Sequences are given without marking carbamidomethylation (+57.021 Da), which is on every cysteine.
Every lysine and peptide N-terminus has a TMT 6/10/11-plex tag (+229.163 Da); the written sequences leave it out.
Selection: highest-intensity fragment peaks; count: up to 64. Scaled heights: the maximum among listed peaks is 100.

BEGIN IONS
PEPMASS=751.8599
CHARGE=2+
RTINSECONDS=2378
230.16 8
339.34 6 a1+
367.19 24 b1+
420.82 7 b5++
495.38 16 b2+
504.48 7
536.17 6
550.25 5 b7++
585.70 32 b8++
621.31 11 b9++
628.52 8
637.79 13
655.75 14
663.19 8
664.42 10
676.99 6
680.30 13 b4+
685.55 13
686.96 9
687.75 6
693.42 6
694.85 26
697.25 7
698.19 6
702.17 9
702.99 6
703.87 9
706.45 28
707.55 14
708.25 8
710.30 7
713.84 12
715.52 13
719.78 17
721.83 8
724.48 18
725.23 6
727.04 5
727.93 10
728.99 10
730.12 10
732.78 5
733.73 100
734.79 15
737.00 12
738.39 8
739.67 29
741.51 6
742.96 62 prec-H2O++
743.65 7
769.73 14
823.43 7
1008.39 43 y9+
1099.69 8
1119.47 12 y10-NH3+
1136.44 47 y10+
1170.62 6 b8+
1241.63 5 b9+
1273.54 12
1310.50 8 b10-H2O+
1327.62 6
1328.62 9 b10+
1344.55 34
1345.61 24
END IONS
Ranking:
* HQGQCCVAASR (confidence 99%)
Modified residues: only the fixed ones | Chemical formula: C56[13C]4H100N21[15N]O19S2 | Precursor error: -1.9 ppm | Explained intensity: 33% | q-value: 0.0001 | From protein: Aldehyde dehydrogenase 1A1 (Aldh1a1, P51647) | Residues: 298-308 | Specificity: one end was not made by the enzyme | Residues the ladder does not order: G3-Q4, C6-V7

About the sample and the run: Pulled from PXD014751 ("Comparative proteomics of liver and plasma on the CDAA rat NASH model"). Derived from Rattus norvegicus. Cleaved with trypsin. The spectra come from Orbitrap Fusion Lumos, and fragmentation was by CID. Fragment masses are of low resolution, good to about 0.5 m/z.